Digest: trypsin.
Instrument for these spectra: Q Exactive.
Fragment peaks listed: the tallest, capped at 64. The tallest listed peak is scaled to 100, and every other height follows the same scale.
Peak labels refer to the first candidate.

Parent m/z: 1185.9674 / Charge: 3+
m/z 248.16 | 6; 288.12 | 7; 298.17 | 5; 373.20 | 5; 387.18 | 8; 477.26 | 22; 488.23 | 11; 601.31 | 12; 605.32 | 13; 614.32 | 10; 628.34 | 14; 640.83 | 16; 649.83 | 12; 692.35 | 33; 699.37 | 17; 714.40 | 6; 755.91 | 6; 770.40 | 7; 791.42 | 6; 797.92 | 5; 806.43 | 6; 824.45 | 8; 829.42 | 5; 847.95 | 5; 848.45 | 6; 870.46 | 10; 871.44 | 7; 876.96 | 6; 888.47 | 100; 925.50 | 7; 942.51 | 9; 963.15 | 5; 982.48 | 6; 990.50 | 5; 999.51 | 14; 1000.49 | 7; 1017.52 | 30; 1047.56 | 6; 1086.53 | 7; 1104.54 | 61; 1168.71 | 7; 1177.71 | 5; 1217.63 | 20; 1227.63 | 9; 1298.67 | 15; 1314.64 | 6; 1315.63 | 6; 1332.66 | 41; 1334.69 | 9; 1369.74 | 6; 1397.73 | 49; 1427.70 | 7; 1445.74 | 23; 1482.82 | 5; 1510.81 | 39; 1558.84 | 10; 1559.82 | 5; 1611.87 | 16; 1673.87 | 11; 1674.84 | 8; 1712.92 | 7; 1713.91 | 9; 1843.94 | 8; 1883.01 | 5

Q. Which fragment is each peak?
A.
m/z 248.16: y2
m/z 477.26: y4
m/z 605.32: y5
m/z 692.35: y6
m/z 791.42: y7
m/z 888.47: y8
m/z 1017.52: y9
m/z 1104.54: y10
m/z 1217.63: y11
m/z 1332.66: y12
m/z 1445.74: y13
m/z 1558.84: y14
m/z 1673.87: y15
m/z 1843.94: y17
m/z 288.12: b3
m/z 628.34: b6
m/z 824.45: b8
m/z 925.50: b9
m/z 1227.63: b12
m/z 614.32: b12^2
m/z 1298.67: b13
m/z 649.83: b13^2
m/z 1397.73: b14
m/z 699.37: b14^2
m/z 1510.81: b15
m/z 755.91: b15^2
m/z 1611.87: b16
m/z 806.43: b16^2
m/z 1712.92: b17
m/z 1883.01: b19
m/z 999.51: b20^2
m/z 1334.69: b26^2
m/z 870.46: y8-H2O
m/z 871.44: y8-NH3
m/z 1000.49: y9-NH3
m/z 1086.53: y10-H2O
m/z 1314.64: y12-H2O
m/z 1315.63: y12-NH3
m/z 640.83: b13-H2O^2
m/z 797.92: b16-NH3^2
m/z 847.95: b17-H2O^2
m/z 848.45: b17-NH3^2
m/z 876.96: b18-NH3^2
m/z 1047.56: b21-NH3^2
m/z 1369.74: a14
m/z 1482.82: a15
m/z 298.17: internal PVT
m/z 373.20: internal LTTG
m/z 387.18: internal TGLD
m/z 1713.91: b17 iso1

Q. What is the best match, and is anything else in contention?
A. SEAIARPVTSNTAVLTTGLDLLDLSEPVSQTQTK
How sure: confident

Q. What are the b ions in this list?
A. b3, b6, b8, b9, b12, b13, b14, b15, b16, b17, b19, b20 and b26.